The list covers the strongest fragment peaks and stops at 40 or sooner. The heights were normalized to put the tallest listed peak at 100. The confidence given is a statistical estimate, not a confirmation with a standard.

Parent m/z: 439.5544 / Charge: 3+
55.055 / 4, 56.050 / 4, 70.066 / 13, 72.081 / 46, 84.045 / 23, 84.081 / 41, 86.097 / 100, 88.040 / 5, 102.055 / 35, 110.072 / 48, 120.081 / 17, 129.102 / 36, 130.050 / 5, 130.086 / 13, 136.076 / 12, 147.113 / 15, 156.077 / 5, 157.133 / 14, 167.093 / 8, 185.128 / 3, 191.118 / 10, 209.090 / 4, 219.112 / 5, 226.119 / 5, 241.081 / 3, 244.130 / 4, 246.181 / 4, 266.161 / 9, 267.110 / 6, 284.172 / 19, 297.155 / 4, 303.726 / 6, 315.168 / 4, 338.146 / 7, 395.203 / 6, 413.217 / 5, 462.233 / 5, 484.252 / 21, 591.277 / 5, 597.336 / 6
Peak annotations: {"imm(E-H2O)": 84.045, "imm(K-NH3)": 84.081, "imm(L/I)": 86.097, "a1": 88.040, "imm(E)": 102.055, "imm(H)": 110.072, "imm(F)": 120.081, "y1-H2O": 129.102, "y1-NH3": 130.086, "y1": 147.113, "LA-CO internal": 157.133, "LA internal": 185.128, "AF-CO internal": 191.118, "AF internal": 219.112, "b2-H2O": 226.119, "b2": 244.130, "y2-H2O": 266.161, "EH internal": 267.110, "y2": 284.172, "b3-H2O": 297.155, "b3": 315.168, "AEH internal": 338.146, "y3-H2O": 395.203, "y3": 413.217, "b4": 462.233, "y4": 484.252, "b5": 591.277, "y5": 597.336}
Peptide: DKAFEELAEHK
How sure: 99%
Other possibilities: none
Chemical formula: C58H89N15O20; Share of listed intensity explained: 81%; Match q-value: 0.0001; Protein's organism: Fructobacillus tropaeoli; Precursor neutral mass: 1315.641 Da; Residues the ladder does not order: D1-K2

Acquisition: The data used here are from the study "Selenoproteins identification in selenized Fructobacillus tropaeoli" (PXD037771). The sample derives from Fructobacillus tropaeoli. Experimental condition: strain: CRL 2034; material: cell-free extract; medium: MRSf; time: 24 h growth; extract: size-exclusion chromatography selenium peak fraction, trypsin digest. Digestion was done with trypsin. Instrument: Q Exactive HF; fragmentation: HCD.